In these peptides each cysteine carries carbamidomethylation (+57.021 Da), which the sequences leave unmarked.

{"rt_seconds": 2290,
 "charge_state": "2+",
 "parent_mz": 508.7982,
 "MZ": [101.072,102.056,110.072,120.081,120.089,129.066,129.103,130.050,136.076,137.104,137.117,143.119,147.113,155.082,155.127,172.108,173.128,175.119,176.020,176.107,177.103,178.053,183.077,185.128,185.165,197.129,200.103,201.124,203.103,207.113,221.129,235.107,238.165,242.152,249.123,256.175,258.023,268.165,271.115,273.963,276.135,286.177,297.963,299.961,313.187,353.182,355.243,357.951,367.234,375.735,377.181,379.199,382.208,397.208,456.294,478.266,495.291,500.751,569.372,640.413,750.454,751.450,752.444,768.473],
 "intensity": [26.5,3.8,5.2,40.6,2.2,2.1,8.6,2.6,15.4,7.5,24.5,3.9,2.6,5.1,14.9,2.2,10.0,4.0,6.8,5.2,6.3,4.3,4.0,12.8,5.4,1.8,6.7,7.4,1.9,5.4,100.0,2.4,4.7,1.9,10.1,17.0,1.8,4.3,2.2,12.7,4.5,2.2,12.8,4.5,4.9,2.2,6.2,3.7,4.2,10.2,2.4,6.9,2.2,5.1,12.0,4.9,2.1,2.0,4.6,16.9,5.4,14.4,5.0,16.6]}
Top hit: TFQAITVTK(+8.01) (prob. 99%)
PTMs: a heavy SILAC label on K9 | Share of listed intensity explained: 68% | Cleavages seen: 7 of 8 | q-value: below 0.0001
Peak identities:
mz,ion
101.072,Imm-Q
120.081,Imm-F
137.117,y1-H2O
155.127,y1
172.108,QA-CO internal
173.128,TV-CO internal
185.128,AI internal
200.103,QA internal
201.124,TV internal
221.129,a2
238.165,y2-H2O
249.123,b2
256.175,y2
268.165,AIT-H2O internal
276.135,FQ internal
286.177,AIT internal
313.187,QAI internal
355.243,y3
375.735,y7-H2O^2+
377.181,b3
456.294,y4
569.372,y5
640.413,y6
750.454,y7-H2O
751.450,y7-NH3
768.473,y7

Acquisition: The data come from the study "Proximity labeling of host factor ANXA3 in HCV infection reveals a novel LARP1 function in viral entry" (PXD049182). SILAC-labeled Huh7.5 cells, biotin labeling, streptavidin pull-down of mixed light/heavy lysates, SDS-PAGE and in-gel trypsin digestion; nanoAcquity C18 60 min gradient, Q Exactive DDA top15 HCD. Sample details: organism: Homo sapiens; hepatitis C virus; strain: Huh7.5; material: cell lysate streptavidin pull-down; extract: biotinylated proteins, streptavidin enrichment, in-gel trypsin digest. Peptides were produced with trypsin as the protease. Measured on Q Exactive (HCD).